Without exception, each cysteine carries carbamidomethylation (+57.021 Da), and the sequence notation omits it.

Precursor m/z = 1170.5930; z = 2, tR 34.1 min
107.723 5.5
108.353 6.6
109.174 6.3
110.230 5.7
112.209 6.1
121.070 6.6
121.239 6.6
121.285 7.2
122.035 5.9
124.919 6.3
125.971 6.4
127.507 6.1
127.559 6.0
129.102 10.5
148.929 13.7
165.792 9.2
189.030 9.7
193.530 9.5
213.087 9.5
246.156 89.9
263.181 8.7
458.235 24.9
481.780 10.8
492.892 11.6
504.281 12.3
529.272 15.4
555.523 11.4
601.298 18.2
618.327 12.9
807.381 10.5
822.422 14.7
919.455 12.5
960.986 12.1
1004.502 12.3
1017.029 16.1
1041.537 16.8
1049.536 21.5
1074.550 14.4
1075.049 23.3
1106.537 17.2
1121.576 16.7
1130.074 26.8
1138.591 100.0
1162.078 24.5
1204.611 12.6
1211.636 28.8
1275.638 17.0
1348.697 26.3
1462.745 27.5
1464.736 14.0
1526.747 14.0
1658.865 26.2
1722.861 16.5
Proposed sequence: KDIFNPVNHAVTSQM(ox)IAPDAR
Reliability: 0.99
PTMs: oxidation on M15
Calculated monoisotopic mass: 2339.1692 Da
Precursor mass error: +1.0 ppm
Matched intensity: 62%
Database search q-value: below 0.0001
Peak annotations: 1138.591 = precursor-CH4SO++, 246.156 = y2, 1211.636 = y12-CH4SO, 1462.745 = y14-CH4SO, 1348.697 = y13-CH4SO, 1658.865 = y16-CH4SO, 458.235 = y4, 1162.078 = precursor-NH3++, 1075.049 = b20-H2O++ isotope, 601.298 = b5-NH3, 1106.537 = y20++, 1275.638 = y12, 1041.537 = y10-CH4SO, 1722.861 = y16, 529.272 = y5, 1074.550 = b20-H2O++, 1526.747 = y14, 618.327 = b5, 1204.611 = y11, 504.281 = b4, 1004.502 = y9

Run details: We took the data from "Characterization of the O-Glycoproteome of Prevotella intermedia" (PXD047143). The sample was sourced from Prevotella intermedia ATCC 25611 = DSM 20706. Sample conditions: strain: ATCC 25611. Digest: trypsin. Acquisition was done on Orbitrap Fusion Lumos.